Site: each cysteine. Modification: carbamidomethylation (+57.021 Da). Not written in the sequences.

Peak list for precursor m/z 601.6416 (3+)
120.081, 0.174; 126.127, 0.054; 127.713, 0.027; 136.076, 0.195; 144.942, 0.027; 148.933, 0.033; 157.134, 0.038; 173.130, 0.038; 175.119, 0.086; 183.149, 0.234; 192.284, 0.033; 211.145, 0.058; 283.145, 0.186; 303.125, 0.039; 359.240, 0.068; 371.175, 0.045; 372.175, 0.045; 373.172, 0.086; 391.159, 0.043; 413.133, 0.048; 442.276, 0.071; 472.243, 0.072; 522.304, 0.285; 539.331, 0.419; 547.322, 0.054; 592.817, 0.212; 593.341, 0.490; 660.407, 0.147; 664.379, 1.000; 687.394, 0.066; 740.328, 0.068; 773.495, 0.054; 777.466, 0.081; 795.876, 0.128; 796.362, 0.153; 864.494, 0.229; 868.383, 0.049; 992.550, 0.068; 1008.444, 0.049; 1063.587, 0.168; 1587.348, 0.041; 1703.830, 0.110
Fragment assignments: y1 = 175.119, y3 = 359.240, y4 = 522.304, y5 = 593.341, y6 = 664.379, y7 = 777.466, y8 = 864.494, y10 = 992.550, y11 = 1063.587, b7 = 740.328, b9 = 868.383, b11-H2O = 1008.444, a2 = 283.145, int(SDGI) = 373.172, immonium F = 120.081, immonium Y = 136.076
Best match: YFGSDGIAGASIAAYALR
Match confidence: 0.99
Could also be: none
Modified residues: none
Chemical formula: C82H123N21O25
Calculated monoisotopic mass: 1801.8999 Da
Error: +1.7 ppm
Intensity explained: 59%
Bond coverage: 10 of 17
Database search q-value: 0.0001
Protein: Non-lysosomal glucosylceramidase (LOC113497787, A0A7E5VY89)
Position in protein: 391-408
Protein's organism: Trichoplusia ni
Residues the ladder does not order: Y1-I7, A16-L17

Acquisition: The study's record names Spodoptera frugiperda and Trichoplusia ni. Sample details: strain: High Five; material: cells; extract: tryptic peptides, high pH reversed-phase prefractionated; method: MaxQuant Andromeda peak list, HCD FTMS. Peptides were generated by digestion with trypsin. The software merged each recognised isotope cluster into one peak at charge 1.